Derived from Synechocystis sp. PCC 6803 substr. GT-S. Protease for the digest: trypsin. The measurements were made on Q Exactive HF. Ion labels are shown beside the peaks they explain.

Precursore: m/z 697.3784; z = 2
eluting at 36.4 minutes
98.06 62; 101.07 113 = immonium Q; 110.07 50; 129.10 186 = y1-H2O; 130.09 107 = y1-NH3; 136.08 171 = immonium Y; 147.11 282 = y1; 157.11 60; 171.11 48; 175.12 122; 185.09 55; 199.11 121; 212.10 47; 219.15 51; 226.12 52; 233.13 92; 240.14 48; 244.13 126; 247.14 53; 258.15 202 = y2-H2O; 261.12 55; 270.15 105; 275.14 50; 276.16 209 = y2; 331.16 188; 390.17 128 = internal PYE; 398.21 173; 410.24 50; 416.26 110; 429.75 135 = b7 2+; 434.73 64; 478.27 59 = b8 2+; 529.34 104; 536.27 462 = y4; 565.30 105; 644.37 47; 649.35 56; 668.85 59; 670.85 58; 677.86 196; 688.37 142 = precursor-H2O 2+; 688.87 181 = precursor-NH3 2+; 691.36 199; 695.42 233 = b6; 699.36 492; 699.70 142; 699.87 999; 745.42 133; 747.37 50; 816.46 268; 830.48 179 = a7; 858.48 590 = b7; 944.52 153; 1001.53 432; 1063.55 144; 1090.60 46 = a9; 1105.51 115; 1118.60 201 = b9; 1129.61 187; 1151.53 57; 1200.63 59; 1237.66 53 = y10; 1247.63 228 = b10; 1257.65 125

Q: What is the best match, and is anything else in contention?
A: RPITVQYPYEK (very high, 99%)

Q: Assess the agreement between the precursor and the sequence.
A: m/z (calc) = 697.3774; error = +1.5 ppm.